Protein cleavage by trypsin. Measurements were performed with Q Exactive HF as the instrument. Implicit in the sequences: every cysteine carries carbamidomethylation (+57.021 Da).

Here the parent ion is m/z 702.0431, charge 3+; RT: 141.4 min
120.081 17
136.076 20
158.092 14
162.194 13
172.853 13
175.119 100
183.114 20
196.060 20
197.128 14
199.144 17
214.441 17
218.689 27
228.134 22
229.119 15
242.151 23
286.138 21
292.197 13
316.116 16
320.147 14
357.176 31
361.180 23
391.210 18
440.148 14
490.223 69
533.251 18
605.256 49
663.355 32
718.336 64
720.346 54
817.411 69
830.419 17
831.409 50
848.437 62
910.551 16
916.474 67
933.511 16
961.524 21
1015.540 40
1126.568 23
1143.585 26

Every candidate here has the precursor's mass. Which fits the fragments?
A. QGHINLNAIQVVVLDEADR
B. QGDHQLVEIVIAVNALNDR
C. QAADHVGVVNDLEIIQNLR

QGHINLNAIQVVVLDEADR, labeled A. Number of matched b and y ions: 12 for A, 1 for B and 1 for C.

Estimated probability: 99%
Assigned peaks:
a2	158.092
y1	175.119
VV internal	199.144
IN internal	228.134
LD internal	229.119
IQ internal	242.151
DEA internal	316.116
y3	361.180
y4	490.223
b5-NH3	533.251
y5	605.256
b6	663.355
y6	718.336
y7	817.411
b8-H2O	830.419
b8-NH3	831.409
b8	848.437
y8	916.474
b9	961.524
y9	1015.540
y10-NH3	1126.568
y10	1143.585